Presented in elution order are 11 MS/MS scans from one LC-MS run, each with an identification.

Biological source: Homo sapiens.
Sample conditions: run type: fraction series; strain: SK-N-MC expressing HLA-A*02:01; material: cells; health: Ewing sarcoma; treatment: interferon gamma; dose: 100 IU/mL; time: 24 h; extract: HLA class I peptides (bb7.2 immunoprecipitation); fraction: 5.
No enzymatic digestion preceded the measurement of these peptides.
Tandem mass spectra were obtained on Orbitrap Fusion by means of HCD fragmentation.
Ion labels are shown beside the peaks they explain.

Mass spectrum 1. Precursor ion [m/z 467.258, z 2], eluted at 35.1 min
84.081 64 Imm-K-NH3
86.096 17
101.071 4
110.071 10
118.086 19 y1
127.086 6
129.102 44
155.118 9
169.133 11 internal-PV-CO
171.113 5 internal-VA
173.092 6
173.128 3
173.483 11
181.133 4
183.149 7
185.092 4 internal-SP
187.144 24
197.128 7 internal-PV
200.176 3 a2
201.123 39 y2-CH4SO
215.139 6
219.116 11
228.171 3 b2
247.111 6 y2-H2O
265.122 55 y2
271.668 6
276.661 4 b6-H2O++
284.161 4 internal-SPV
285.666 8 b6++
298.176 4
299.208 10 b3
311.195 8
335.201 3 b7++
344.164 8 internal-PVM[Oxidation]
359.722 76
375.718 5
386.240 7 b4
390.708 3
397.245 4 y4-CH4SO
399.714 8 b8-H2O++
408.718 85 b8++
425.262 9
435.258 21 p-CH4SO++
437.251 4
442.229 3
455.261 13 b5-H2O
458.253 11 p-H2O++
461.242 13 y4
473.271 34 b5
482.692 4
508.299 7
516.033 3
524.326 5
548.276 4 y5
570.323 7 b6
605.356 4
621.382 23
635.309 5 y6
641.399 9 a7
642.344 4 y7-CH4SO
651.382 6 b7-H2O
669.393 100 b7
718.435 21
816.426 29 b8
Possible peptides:
* KVASSPVM[Oxidation]V: firm, 99%

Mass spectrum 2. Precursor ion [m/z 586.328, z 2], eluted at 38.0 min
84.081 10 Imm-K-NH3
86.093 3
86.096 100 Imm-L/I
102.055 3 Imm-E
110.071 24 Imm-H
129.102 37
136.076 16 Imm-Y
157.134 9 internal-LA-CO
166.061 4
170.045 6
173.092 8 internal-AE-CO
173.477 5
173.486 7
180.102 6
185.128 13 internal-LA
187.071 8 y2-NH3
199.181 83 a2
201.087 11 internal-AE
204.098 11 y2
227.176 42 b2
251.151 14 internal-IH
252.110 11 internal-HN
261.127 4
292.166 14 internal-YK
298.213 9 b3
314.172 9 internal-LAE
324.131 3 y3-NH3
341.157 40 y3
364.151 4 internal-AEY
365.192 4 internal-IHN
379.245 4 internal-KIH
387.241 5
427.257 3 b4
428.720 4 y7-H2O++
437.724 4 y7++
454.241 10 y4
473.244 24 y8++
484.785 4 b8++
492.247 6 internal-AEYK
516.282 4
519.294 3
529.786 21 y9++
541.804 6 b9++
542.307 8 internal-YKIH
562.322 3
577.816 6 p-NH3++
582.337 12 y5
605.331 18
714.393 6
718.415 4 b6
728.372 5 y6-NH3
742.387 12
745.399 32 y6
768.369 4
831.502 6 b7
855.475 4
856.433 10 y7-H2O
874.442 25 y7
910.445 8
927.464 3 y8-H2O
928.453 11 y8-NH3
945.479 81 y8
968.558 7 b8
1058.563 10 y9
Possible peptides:
* ILAEYKIHNA: firm, 99%

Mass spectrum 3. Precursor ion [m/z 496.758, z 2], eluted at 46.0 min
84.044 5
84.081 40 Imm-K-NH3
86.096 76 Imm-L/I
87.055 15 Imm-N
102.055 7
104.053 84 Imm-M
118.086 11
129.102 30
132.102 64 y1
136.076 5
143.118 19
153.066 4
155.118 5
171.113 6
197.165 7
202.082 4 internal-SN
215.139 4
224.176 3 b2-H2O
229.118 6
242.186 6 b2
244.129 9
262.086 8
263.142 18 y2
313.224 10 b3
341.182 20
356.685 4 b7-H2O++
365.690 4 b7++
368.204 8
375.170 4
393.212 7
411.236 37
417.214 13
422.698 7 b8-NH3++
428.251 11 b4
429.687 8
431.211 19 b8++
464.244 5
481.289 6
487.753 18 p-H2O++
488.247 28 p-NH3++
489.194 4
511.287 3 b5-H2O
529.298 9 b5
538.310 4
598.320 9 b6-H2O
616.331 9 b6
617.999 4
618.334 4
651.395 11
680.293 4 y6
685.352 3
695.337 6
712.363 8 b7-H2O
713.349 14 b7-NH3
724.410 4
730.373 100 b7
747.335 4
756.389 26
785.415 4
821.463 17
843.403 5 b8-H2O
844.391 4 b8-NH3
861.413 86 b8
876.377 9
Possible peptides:
* KIADTSNML: firm, 99%

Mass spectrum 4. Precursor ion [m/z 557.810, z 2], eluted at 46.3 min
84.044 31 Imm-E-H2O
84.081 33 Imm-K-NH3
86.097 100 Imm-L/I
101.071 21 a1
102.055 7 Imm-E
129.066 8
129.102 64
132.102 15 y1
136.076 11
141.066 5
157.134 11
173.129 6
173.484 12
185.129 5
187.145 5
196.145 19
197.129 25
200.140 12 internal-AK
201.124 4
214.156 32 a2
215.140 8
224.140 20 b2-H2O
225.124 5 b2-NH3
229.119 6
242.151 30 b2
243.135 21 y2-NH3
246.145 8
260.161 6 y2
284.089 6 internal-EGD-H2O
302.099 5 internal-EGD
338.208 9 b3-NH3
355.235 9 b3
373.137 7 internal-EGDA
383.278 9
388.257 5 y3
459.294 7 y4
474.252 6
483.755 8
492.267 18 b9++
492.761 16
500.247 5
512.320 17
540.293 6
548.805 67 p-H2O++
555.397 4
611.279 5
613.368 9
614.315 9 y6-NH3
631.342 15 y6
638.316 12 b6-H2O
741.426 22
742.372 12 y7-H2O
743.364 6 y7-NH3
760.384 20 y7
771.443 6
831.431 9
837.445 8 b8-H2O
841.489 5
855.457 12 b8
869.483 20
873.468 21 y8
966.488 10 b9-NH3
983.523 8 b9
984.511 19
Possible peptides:
* QLIEGDAKQL: firm, 99%

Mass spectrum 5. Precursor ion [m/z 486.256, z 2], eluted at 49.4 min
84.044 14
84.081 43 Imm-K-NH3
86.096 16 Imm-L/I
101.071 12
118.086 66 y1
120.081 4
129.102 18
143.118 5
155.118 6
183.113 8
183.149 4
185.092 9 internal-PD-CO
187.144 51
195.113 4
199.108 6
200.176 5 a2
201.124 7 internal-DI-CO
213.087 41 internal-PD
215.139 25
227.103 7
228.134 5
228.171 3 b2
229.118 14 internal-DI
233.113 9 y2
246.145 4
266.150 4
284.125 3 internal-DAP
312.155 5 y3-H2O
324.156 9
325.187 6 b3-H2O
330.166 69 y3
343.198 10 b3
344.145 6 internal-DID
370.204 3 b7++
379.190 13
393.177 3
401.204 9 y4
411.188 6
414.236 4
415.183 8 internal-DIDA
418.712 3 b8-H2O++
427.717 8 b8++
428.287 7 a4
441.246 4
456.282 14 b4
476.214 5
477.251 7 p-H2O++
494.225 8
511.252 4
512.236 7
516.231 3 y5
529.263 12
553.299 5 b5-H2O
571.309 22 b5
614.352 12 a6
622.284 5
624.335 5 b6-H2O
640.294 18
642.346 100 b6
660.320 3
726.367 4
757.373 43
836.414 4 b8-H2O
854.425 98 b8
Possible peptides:
* KVDIDAPDV: firm, 99%

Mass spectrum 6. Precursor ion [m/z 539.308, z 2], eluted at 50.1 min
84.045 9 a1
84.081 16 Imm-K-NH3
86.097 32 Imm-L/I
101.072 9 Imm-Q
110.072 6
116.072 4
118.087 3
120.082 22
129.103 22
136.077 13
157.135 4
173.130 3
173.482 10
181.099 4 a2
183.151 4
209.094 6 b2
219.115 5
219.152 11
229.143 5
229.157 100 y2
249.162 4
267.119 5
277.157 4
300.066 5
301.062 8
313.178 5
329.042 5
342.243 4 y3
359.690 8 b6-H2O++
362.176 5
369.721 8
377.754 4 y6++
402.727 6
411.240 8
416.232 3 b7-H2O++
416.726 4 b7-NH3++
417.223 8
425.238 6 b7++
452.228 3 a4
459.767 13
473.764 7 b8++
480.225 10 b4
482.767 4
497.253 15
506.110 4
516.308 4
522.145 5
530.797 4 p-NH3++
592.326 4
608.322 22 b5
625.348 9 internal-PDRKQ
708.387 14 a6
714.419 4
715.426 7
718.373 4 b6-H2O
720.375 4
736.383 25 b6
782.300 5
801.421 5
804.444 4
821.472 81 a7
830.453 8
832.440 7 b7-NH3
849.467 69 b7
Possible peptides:
* [Gln->pyro-Glu]-QPDRKQLPL: firm, 99%

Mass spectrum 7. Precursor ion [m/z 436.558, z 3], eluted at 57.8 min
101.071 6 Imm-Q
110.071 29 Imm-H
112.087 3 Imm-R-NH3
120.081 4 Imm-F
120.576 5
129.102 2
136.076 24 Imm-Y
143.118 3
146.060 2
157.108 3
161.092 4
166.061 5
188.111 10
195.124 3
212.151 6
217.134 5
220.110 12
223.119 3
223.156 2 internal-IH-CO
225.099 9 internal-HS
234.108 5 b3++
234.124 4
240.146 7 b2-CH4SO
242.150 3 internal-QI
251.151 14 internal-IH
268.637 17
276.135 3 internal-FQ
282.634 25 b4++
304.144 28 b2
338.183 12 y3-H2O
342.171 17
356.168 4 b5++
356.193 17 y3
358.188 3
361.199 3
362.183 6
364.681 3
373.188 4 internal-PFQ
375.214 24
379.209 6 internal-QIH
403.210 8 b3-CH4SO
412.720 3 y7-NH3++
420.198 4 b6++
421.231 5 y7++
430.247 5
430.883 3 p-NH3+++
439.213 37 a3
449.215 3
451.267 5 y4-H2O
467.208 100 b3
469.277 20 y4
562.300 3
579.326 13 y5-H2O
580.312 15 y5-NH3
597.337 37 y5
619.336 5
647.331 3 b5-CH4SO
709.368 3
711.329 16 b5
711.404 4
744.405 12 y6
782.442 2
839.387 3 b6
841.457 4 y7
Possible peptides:
* RM[Oxidation]YPFQIHSI: firm, 99%

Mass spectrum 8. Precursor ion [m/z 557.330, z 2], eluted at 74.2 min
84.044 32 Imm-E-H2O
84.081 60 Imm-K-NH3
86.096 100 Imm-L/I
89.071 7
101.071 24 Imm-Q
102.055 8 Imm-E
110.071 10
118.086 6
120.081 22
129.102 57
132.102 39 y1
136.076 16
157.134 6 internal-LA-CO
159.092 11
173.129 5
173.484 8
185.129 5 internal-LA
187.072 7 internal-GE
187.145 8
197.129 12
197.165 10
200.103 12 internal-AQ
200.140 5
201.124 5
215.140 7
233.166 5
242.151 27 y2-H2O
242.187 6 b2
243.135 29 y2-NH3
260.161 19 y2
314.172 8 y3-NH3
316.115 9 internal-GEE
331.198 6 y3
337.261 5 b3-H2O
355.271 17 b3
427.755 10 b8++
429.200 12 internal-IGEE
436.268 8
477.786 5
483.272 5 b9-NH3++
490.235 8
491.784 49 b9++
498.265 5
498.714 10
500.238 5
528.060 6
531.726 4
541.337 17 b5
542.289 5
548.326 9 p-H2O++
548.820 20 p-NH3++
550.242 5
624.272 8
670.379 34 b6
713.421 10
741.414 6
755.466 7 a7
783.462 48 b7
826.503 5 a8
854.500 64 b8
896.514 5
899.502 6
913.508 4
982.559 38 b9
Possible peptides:
* KLIGEELAQL: firm, 99%

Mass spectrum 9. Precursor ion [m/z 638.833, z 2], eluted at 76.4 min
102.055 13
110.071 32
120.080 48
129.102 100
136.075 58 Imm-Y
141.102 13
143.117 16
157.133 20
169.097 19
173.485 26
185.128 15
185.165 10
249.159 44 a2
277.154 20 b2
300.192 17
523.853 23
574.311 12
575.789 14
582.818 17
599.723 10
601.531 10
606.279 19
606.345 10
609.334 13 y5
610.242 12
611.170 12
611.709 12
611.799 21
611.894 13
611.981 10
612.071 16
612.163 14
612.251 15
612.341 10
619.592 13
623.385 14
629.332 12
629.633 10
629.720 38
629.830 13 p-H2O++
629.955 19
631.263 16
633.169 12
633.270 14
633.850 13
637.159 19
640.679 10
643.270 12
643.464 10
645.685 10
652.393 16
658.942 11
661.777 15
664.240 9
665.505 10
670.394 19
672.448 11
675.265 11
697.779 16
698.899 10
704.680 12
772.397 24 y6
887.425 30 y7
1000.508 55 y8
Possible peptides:
* YIIDYYGTRL: good, 90%

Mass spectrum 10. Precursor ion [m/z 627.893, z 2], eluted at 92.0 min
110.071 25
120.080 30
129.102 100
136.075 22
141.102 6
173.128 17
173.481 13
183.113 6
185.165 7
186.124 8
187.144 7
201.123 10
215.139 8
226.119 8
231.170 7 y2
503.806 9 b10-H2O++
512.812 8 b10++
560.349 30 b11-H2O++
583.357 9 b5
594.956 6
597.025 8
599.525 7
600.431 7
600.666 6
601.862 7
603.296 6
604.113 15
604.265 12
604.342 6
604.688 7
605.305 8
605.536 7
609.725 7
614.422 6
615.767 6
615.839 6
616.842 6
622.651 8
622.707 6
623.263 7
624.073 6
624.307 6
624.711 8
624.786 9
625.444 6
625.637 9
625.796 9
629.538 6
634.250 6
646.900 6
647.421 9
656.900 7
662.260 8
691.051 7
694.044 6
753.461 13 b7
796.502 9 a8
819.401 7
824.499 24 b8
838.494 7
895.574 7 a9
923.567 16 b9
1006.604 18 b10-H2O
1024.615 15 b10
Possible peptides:
* RLLAEIGAVTLV: good, 90%

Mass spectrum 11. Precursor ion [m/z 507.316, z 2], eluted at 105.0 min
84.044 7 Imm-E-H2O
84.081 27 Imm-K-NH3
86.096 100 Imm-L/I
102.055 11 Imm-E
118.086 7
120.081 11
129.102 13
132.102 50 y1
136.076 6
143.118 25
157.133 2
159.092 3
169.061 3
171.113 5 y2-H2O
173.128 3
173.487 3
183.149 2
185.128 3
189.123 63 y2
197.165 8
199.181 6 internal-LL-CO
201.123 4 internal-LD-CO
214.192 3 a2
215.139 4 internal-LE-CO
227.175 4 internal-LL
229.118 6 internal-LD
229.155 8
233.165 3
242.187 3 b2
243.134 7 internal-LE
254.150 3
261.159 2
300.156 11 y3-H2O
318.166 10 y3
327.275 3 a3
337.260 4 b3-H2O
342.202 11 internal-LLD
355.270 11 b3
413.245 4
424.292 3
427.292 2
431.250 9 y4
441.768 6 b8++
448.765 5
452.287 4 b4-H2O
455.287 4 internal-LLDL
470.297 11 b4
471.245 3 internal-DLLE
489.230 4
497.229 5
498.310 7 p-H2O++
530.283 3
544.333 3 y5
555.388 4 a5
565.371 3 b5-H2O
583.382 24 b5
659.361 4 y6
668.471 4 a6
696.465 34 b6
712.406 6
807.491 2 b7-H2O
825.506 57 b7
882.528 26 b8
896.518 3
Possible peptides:
* KLLDLLEGL: firm, 99%